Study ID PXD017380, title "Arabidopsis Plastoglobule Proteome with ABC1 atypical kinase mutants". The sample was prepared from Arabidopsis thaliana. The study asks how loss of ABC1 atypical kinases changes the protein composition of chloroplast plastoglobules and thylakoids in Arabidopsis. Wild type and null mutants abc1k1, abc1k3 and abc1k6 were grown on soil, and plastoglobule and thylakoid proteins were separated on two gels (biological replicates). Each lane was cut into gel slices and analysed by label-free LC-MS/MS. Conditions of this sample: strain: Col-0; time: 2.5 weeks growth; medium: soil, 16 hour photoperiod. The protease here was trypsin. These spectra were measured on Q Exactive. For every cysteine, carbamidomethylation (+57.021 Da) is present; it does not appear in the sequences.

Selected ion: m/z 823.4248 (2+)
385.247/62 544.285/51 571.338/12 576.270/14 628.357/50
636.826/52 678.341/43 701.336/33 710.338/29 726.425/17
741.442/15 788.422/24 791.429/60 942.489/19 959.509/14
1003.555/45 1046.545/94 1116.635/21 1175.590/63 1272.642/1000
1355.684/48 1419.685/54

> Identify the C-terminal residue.
That is arginine (R).

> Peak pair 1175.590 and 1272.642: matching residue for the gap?
The gap amounts to 97.052; the matching residue is proline (P) at residue mass 97.053.

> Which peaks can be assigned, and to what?
571.338: y4, 628.357: y5, 741.442: y6, 959.509: y7, 1046.545: y8, 1175.590: y9, 1272.642: y10, 636.826: y10^2+, 1419.685: y11, 710.338: y11^2+, 942.489: y7-NH3, 1355.684: y11-CH4SO, 678.341: y11-CH4SO^2+, 701.336: y11-H2O^2+, 791.429: p-CH4SO^2+

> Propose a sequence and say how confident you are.
ILM(+15.99)PESW(+31.99)IGWPLR
Match probability: 0.90
Alternatives: none close

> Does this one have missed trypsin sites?
No missed sites.

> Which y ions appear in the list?
y4, y5, y6, y7, y8, y9, y10 and y11.